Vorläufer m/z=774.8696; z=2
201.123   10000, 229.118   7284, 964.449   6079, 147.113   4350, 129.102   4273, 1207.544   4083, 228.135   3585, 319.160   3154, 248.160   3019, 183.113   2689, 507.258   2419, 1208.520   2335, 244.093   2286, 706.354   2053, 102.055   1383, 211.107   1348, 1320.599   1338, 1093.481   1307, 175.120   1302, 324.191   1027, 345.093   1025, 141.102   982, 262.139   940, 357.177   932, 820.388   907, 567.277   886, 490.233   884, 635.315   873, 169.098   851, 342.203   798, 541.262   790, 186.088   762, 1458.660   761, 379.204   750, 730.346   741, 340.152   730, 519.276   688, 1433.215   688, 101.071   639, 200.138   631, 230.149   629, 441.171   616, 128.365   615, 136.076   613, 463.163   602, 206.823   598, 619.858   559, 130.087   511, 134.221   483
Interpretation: EVLNEGSNAQQMTK
Confidence: 0.99
PTMs: none | Molecular formula: C62H105N19O25S | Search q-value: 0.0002 | Source protein: Uncharacterized protein (D9Q98_008985, A0A9D4TGZ0) | Protein's organism: Chlorella vulgaris | Precursor neutral mass: 1547.725 Da
Peak annotations: 201.123 (a2); 229.118 (b2); 964.449 (y9); 147.113 (y1); 129.102 (y1-H2O); 1207.544 (y11); 228.135 (internal LN); 248.160 (y2); 507.258 (y4); 244.093 (internal NE); 706.354 (y6); 102.055 (a1); 211.107 (b2-H2O); 1320.599 (y12); 1093.481 (y10); 324.191 (b3-H2O); 357.177 (internal LNE); 820.388 (y7); 567.277 (b5-H2O); 490.233 (y4-NH3); 635.315 (y5); 342.203 (b3); 186.088 (internal NA); 379.204 (y3); 101.071 (immonium Q); 200.138 (internal LN-CO); 230.149 (y2-H2O); 130.087 (y1-NH3)

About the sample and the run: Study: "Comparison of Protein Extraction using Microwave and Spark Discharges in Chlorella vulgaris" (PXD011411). Species sampled: Chlorella vulgaris. Recorded for this sample: material: whole cells; treatment: spark discharge; extract: pellet; time: directly processed. Protein digestion was performed with trypsin. Instrument = Q Exactive; fragmentation = HCD.